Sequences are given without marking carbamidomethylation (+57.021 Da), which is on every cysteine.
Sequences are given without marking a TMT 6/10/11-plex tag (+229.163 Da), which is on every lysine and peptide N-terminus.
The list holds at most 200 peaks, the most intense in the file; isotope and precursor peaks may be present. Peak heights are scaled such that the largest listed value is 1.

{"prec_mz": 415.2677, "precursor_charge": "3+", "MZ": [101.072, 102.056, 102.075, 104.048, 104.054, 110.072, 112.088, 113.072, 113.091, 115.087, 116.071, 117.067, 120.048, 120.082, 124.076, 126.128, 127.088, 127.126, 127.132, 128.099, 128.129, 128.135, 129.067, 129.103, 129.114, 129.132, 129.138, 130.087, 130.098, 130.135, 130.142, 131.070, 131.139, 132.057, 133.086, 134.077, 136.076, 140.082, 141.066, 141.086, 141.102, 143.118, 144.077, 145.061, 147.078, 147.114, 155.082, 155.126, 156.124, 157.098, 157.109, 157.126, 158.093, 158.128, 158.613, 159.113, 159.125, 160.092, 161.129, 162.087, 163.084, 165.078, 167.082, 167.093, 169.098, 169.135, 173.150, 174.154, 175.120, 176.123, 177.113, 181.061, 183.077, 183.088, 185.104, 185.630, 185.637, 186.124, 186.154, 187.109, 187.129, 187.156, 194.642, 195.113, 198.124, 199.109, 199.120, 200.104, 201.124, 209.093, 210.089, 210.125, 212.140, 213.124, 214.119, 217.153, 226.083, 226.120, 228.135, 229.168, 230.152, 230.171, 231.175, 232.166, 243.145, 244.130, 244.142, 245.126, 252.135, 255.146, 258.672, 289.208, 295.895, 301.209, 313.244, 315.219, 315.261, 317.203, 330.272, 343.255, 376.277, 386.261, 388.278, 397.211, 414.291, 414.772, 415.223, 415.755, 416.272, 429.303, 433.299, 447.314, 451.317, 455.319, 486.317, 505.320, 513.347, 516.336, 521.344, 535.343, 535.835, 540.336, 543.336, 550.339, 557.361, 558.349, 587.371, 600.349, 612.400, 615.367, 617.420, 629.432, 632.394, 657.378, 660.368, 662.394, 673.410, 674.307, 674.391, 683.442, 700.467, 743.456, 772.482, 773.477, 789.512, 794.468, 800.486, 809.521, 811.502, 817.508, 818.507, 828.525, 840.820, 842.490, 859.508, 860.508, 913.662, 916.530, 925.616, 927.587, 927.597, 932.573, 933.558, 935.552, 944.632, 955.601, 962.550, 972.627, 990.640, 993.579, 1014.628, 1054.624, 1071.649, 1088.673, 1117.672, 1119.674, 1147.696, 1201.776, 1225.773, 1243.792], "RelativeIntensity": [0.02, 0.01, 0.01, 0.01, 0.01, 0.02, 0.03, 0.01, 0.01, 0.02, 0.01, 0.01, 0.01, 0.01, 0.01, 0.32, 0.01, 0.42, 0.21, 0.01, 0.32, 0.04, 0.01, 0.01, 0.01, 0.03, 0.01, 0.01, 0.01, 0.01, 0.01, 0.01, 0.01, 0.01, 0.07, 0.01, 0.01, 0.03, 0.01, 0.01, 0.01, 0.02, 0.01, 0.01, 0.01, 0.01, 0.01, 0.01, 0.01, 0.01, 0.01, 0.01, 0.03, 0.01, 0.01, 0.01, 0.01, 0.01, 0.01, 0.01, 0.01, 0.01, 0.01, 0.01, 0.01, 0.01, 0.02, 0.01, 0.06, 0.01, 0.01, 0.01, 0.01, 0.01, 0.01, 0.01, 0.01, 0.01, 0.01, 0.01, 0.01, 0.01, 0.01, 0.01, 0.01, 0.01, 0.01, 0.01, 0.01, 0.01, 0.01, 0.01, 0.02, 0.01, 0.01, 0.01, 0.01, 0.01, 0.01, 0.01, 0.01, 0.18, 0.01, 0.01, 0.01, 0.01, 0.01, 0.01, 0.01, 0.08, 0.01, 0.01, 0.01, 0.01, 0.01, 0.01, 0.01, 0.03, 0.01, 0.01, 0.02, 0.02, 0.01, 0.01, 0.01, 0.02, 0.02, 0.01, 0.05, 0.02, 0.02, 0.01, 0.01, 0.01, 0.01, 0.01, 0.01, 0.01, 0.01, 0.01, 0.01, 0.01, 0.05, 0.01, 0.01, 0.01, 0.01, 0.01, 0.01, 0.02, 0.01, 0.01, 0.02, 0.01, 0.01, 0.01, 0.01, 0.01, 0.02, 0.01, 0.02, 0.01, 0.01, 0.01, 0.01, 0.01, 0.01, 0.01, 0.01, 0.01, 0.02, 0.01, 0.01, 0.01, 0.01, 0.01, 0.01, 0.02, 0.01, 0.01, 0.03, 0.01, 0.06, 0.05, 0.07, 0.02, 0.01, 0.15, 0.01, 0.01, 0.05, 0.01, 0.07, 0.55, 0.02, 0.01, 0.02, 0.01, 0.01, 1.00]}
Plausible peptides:
1) SVQAKPR, probability 99%
Modified residues: only the fixed ones; Elemental formula: C49[13C]8H100N14[15N]2O14; Backbone bonds with an ion: 6 of 6; Precursor neutral mass: 1242.781 Da; Cleavage: one end was not made by the enzyme
Annotation:
175.120	y1
629.432	y3
315.219	y3 2+
700.467	y4
828.525	y5
927.597	y6
317.203	b1
615.367	b4
972.627	b5
535.343	b6 2+
157.109	y1-H2O
158.093	y1-NH3
255.146	y2-NH3
612.400	y3-NH3
683.442	y4-NH3
811.502	y5-NH3
955.601	b5-NH3
289.208	a1
388.278	a2
516.336	a3
587.371	a4
944.632	a5
1243.792	precursor
101.072	imm. Q
112.088	imm. R-NH3
129.114	imm. R
230.171	cleaved tag
126.128	tag reporter
127.126	tag reporter
127.132	tag reporter
128.129	tag reporter
128.135	tag reporter
129.132	tag reporter
129.138	tag reporter
130.135	tag reporter
130.142	tag reporter
131.139	tag reporter
102.075	imm. Q M+1
113.091	imm. R-NH3 M+1
176.123	y1 M+1
231.175	cleaved tag M+1

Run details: Biological source: Cupriavidus necator H16. Sample conditions: strain: H16; material: cells. Protease for the digest: trypsin. Mass spectrometer used: Q Exactive. The software merged each recognised isotope cluster into one peak at charge 1.